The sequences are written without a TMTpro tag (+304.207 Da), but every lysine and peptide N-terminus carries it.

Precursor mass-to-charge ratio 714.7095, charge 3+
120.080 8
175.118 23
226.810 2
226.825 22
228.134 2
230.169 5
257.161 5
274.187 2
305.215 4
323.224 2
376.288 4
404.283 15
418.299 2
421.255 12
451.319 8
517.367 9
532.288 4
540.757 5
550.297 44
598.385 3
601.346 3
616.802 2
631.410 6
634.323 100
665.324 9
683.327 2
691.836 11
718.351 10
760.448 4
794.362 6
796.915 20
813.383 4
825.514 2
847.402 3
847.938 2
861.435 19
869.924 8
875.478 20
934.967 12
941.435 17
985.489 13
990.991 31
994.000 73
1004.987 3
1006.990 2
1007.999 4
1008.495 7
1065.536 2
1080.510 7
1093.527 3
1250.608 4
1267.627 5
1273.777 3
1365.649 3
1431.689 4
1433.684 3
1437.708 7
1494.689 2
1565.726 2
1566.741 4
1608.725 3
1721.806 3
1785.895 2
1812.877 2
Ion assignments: 175.118 (y1 +R), 274.187 (y2 +V), 421.255 (y3 +F), 550.297 (y4 +E), 665.324 (y5 +D), 794.362 (y6 +E), 941.435 (y7 +F), 634.323 (y10^2+ +GLR), 691.836 (y11^2+ +D), 813.383 (y13^2+ +NE), 869.924 (y14^2+ +L), 404.283 (b1 +V), 517.367 (b2 +L), 631.410 (b3 +N), 760.448 (b4 +E), 875.478 (b5 +D), 601.346 (b8^2+ +GLR), 796.915 (b11^2+ +FED), 861.435 (b12^2+ +E), 934.967 (b13^2+ +F), 257.161 (y2-NH3), 532.288 (y4-H2O), 1080.510 (y8-NH3), 540.757 (y8-NH3^2+), 1250.608 (y10-NH3), 1365.649 (y11-NH3), 683.327 (y11-NH3^2+), 1494.689 (y12-NH3), 1608.725 (y13-NH3), 1721.806 (y14-NH3), 376.288 (a1), 228.134 (int. LN), 120.080 (imm. F), 305.215 (intact tag)
Proposed peptide: VLNEDGLRFEDEFVR, 0.99
Modifications: only the fixed ones | Elemental formula: C89[13C]7H149N23[15N]2O30 | Calculated mass: 2141.1078 Da | Matched intensity: 63% | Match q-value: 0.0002 | Residues the ladder does not order: G6-R8

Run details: Digestion: trypsin. The mass spectrometer was Orbitrap Fusion Lumos.